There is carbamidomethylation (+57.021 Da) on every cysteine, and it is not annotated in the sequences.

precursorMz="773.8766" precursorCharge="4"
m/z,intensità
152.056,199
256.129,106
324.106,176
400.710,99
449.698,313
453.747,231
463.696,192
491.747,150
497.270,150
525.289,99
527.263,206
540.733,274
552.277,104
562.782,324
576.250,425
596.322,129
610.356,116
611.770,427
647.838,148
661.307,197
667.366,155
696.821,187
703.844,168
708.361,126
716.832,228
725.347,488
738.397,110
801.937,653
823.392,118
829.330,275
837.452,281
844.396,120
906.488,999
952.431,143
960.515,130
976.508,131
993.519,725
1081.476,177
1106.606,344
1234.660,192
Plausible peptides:
- RS(ph)PPGAGGS(ph)PPGAAVAPSALQLSPAAAAAAAHR, very high, 99%
PTMs: phosphorylation on S2 and phosphorylation on S9
Molecular formula: C126H208N42O45P2
Monoisotopic mass: 3091.4754 Da
Mass error: +0.6 ppm
Bond coverage: 11 of 32
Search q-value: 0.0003
Source protein: Iroquois-class homeodomain protein IRX-3 (IRX3, P78415)
Protein positions: 364-396
Species: Homo sapiens
Order not shown by the fragments: R1-S2, P3-V15, P17-L20, P24-A25, A29-R33
Interpreted peaks: 525.289 y(5), 596.322 y(6), 667.366 y(7), 738.397 y(8), 906.488 y(10), 453.747 y(10)^2, 993.519 y(11), 497.270 y(11)^2, 1106.606 y(12), 1234.660 y(13), 801.937 y(17)^2, 837.452 y(18)^2, 324.106 b(2), 829.330 b(9)-98, 463.696 b(10)-98^2, 540.733 b(12)-98^2, 576.250 b(13)-98^2, 611.770 b(14)-98^2, 661.307 b(15)-98^2, 696.821 b(16)-98^2, 256.129 int(APS), 610.356 int(PSALQL)

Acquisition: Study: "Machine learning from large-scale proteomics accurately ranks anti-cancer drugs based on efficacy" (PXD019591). The sample analysed here came from Homo sapiens. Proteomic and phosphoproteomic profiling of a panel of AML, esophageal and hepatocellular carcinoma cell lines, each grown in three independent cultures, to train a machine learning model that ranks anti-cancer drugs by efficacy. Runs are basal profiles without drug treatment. Sample conditions: material: cancer cell line. The digest was prepared with trypsin. The instrument used was Q Exactive Plus.